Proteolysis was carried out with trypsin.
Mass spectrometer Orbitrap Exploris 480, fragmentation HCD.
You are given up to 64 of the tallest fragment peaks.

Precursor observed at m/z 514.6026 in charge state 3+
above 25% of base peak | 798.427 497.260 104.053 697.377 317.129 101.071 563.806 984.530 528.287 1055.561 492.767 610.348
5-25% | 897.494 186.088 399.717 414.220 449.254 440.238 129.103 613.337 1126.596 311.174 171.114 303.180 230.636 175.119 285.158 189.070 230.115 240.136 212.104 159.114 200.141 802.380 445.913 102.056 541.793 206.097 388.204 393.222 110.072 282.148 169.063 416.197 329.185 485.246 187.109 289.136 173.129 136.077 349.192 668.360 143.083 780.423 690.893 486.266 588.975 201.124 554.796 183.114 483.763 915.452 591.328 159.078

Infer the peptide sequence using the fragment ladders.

Precursor (3+) at m/z 514.6026: neutral mass 1540.786 Da.

From the C-terminus, the y series, with water plus one proton (19.018) as its origin:
y1 175.119: +156.101 = R
y 303.180: +128.061 = possibly Q, or A + G (order not shown)
y 440.238: +137.058 = H
y 497.260: +57.022 = G
y 610.348: +113.088 = L/I
y 697.377: +87.029 = S
y 798.427: +101.050 = T
y 897.494: +99.067 = V
y 984.530: +87.036 = S
y 1055.561: +71.031 = A
y 1126.596: +71.035 = A
Intact peptide (MH+) less the final y ion: 415.20 = residues not identified by this step

b ions, from the N-terminus, starting at a proton (1.007):
b2 189.070: +188.063 = possibly G + M, or S + T (order not shown)
b3 317.129: +128.059 = Q
b4 416.197: +99.068 = V

These steps get as far as <188.063>QVAASVTSLGH<128.061>R, leaving the gaps open. Any L could be I.

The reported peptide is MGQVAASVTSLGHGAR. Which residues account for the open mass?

MG accounts for the 188.063 gap (calc. 188.062).
GA accounts for the 128.061 gap (calc. 128.059).
Whole peptide: calculated 1540.778 Da, measured 1540.786.

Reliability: confident
Fragment matches: imm(Q) = 101.07; imm(M) = 104.05; imm(H) = 110.07; internal AA = 143.08; internal AS = 159.08; internal SV-CO = 159.11; internal VA = 171.11; internal VT-CO = 173.13; y1 = 175.12; internal VT-H2O = 183.11; internal GQ = 186.09; internal SV = 187.11; b2 = 189.07; internal VT = 201.12; internal AAS-H2O = 212.10; internal AAS = 230.12; internal GQV = 285.16; a3 = 289.14; y3 = 303.18; b3 = 317.13; internal VAAS = 329.19; y7²⁺ = 349.19; a4 = 388.20; y8²⁺ = 399.72; b4 = 416.20; y4 = 440.24; y9²⁺ = 449.25; y10-H2O²⁺ = 483.76; y10²⁺ = 492.77; y5 = 497.26; y11²⁺ = 528.29; y12-H2O²⁺ = 554.80; y12²⁺ = 563.81; y6 = 610.35; y13²⁺ = 613.34; y14-H2O²⁺ = 668.36; y7 = 697.38; y8-H2O = 780.42; y8 = 798.43; y9 = 897.49; y10 = 984.53; y11 = 1055.56; y12 = 1126.60